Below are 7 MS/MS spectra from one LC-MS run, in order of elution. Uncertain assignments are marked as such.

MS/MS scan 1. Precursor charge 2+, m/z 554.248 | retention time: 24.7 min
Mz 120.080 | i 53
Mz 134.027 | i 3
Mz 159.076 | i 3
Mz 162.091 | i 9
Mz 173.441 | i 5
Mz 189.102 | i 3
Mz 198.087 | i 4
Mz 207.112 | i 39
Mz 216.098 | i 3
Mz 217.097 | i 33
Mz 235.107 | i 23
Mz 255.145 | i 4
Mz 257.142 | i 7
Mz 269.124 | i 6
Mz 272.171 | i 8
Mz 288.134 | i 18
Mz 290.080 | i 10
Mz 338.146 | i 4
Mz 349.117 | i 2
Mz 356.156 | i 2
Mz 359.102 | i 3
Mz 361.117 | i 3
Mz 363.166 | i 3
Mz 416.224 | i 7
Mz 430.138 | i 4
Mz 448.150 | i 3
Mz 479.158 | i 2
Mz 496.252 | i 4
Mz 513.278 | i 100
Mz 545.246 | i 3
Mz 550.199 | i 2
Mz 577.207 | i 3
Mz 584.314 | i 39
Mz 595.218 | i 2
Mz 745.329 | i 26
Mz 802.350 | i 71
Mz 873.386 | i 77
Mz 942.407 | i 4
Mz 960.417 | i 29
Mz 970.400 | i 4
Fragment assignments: y2 +PR = 272.171, y4 +GS = 416.224, y5 +P = 513.278, y5²⁺ = 257.142, y6 +A = 584.314, y7 +C[+58.0055] = 745.329, y8 +G = 802.350, y9 +A = 873.386, y10 +S = 960.417, b2 +FS = 235.107, b4 +AG = 363.166, b6 +C[+58.0055]A = 595.218, y2-NH3 = 255.145, y5-NH3 = 496.252, y10-H2O = 942.407, b2-H2O = 217.097, b3-H2O = 288.134, b6-H2O = 577.207, a2 = 207.112, precursor-H2O²⁺ = 545.246, internal SA = 159.076, internal SAG-H2O = 198.087, internal SAG = 216.098, internal AGC[+58.0055] = 290.080, internal AGC[+58.0055]A = 361.117, Imm-F = 120.080
Sequences that fit:
* FSAGC[+58.0055]APGSPR (99%)
Elemental formula: C46H70N14O16S
Calculated monoisotopic mass: 1106.4815 Da
Intensity explained: 91%
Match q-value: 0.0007
Protein: Serotransferrin (TF, Q29443)
Location: 503-513
Organism: Bos taurus

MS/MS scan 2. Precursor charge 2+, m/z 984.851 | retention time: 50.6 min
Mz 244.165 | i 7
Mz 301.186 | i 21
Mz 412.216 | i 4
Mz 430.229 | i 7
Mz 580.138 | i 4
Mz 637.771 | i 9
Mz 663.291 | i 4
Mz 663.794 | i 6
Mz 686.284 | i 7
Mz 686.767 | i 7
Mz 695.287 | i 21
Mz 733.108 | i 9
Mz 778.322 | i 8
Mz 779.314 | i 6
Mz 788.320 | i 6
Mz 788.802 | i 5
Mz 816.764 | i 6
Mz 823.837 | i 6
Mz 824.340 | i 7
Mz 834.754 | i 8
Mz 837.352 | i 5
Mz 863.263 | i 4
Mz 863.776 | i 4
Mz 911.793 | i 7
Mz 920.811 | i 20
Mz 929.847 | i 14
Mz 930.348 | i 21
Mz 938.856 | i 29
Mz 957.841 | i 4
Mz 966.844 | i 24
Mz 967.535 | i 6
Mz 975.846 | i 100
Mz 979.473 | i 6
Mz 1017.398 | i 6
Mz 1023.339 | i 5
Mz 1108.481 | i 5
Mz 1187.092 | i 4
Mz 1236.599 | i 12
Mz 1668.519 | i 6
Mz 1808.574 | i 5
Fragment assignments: y2 +PK = 244.165, y3 +G = 301.186, y4 +E = 430.229, y9 = 979.473, y10 +E = 1108.481, y11 +K = 1236.599, y12²⁺ +D[+37.9469] = 695.287, y14²⁺ +AD = 788.320, y15²⁺ +A = 823.837, b5 = 580.138, b6 +D[+37.9469] = 733.108, b14 = 1668.519, b14²⁺ = 834.754, b15²⁺ +G = 863.263, b16²⁺ +P = 911.793, y4-H2O = 412.216, y12-H2O²⁺ = 686.284, y12-NH3²⁺ = 686.767, y14-H2O²⁺ = 779.314, precursor-H2O²⁺ = 975.846, y15²⁺ iso1 = 824.340
Sequences that fit:
* C[+58.0055]C[+58.0055]AADDKEAC[+58.0055]FAVEGPK with a calcium ion in place of two protons (+37.947 Da) (unlocalised) (90%)
Protein: Albumin (ALB, P02769)
Location: 581-597
Organism: Bos taurus

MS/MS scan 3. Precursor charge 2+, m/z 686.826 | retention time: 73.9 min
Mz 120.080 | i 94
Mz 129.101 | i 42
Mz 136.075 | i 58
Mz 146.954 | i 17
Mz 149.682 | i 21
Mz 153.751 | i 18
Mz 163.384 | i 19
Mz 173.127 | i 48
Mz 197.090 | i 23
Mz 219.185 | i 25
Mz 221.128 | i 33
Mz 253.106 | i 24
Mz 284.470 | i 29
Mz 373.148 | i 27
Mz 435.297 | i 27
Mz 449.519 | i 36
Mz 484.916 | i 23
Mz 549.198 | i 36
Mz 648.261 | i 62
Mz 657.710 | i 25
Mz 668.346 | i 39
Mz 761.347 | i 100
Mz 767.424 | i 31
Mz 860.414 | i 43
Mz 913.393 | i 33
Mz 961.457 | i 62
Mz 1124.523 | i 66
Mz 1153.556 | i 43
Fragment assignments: y5 = 549.198, y6 +V = 648.261, y7 +L = 761.347, y8 +V = 860.414, y9 +T = 961.457, y10 +Y = 1124.523, y1-H2O = 129.101, a2 = 221.128, internal VD[-18.0106] = 197.090, Imm-F = 120.080, Imm-Y = 136.075
Sequences that fit:
* FTYTVLVD[-18.0106]GC[+58.0055]SK (55%)
* FTYTVLVDGC[+58.0055]S[-18.0106]K (30%)
Protein: Collagen alpha-2(I) chain (COL1A2, P08123)
Location: 1308-1319
Organism: Homo sapiens

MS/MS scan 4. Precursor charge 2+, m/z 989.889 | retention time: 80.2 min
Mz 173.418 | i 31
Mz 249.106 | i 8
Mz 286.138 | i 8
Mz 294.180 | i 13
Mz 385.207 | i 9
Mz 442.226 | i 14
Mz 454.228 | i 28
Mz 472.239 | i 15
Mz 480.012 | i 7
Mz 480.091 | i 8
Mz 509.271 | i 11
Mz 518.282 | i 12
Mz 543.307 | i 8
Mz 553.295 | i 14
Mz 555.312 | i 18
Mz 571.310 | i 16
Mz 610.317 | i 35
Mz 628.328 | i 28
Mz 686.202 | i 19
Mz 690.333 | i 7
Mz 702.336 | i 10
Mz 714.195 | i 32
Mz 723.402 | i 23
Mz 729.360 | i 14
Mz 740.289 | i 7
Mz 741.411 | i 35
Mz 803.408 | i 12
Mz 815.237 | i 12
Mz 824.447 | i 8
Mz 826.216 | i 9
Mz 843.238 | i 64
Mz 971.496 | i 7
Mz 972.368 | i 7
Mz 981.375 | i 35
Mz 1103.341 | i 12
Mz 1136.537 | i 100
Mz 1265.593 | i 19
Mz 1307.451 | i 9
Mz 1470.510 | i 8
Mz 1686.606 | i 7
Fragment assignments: y2 +FK = 294.180, y5 +SGA = 509.271, y7 +GY = 729.360, y10 +PYF = 1136.537, y11 +E = 1265.593, b6 = 714.195, b7 +E = 843.238, b9 +PY = 1103.341, b11 +FG = 1307.451, b12 +Y = 1470.510, b7-NH3 = 826.216, a6 = 686.202, precursor-NH3²⁺ = 981.375
Sequences that fit:
* C[+58.0055]AC[+58.0055]S[-18.0106]NHEPYFGYSGAFK (35%)

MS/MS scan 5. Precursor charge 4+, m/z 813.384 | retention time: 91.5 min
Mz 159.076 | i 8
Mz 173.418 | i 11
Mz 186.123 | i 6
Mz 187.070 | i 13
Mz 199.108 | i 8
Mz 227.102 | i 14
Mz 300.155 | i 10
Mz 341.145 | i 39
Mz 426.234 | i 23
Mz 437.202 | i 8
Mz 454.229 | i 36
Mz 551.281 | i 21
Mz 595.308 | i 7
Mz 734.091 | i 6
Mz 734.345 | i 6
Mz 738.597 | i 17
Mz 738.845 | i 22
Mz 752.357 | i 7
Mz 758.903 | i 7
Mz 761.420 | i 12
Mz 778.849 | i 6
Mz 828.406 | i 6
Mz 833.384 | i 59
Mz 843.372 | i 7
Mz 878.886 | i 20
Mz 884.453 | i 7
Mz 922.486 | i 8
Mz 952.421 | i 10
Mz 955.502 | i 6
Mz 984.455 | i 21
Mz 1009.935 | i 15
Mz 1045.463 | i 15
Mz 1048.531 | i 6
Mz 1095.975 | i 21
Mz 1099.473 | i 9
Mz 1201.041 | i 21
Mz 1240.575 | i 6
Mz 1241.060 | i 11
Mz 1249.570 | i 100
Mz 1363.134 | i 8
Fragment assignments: y6 = 752.357, y8 +C[+58.0055]K[+58.0055] = 1099.473, y12²⁺ = 778.849, y13²⁺ +E = 843.372, y14²⁺ +A = 878.886, y15²⁺ +F = 952.421, y16²⁺ +D = 1009.935, y18²⁺ +TA = 1095.975, y20²⁺ +PL = 1201.041, y21²⁺ +P = 1249.570, y21³⁺ = 833.384, y23²⁺ +NL = 1363.134, y25³⁺ +PE = 984.455, y25⁴⁺ = 738.597, b2 +DA = 187.070, b3 +I = 300.155, y6-H2O = 734.345, y21-H2O²⁺ = 1240.575, a2 = 159.076, internal PE-CO = 199.108, internal PE = 227.102, internal PEN = 341.145, internal IPEN = 454.229, internal PENLP = 551.281, internal PPLTAD = 595.308, y25⁴⁺ iso1 = 738.845
Sequences that fit:
* DAIPENLPPLTADFAEDKDVC[+58.0055]K[+58.0055]NYQEAK (65%)
* DAIPENLPPLTADFAEDK[+58.0055]DVC[+58.0055]KNYQEAK (5%)

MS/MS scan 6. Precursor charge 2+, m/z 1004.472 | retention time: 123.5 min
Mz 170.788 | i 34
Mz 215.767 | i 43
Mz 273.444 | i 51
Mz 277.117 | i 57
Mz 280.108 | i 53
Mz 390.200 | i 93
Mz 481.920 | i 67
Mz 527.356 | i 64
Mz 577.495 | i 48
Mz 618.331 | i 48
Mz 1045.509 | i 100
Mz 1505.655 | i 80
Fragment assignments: y5 = 527.356, y10 = 1045.509, y14 = 1505.655, b2 +FE = 277.117, b3 +L = 390.200
Sequences that fit:
* FELLGC[+58.0055]ELN[+0.9840]GC[+58.0055]ANPLGLK (45%)
* FELLGC[+58.0055]ELNGC[+58.0055]AN[+0.9840]PLGLK (20%)

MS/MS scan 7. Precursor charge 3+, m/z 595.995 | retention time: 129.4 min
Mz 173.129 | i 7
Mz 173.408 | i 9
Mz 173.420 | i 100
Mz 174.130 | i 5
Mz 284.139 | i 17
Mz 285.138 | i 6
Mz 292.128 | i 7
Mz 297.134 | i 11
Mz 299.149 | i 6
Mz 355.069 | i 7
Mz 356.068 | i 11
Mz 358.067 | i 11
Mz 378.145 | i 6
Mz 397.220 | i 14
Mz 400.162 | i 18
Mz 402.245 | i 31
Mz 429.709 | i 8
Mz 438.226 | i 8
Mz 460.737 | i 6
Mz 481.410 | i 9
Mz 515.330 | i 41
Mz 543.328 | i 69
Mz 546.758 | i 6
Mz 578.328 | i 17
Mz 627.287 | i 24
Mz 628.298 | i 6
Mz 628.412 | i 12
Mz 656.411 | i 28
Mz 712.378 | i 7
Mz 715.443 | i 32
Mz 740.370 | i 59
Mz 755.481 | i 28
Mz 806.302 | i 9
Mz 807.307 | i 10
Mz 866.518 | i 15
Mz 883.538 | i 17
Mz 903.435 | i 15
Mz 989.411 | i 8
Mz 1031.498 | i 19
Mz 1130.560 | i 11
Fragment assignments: none made
Sequences that fit: unknown

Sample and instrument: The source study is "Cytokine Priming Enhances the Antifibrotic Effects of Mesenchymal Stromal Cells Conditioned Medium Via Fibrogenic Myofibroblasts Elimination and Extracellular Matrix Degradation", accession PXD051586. Species: Homo sapiens. Sample conditions: strain: adipose-derived mesenchymal stromal cells; material: conditioned medium; treatment: none (resting); extract: proteins retained on 3 kDa filter. The proteins underwent trypsin digestion. Spectrometer: Orbitrap Fusion.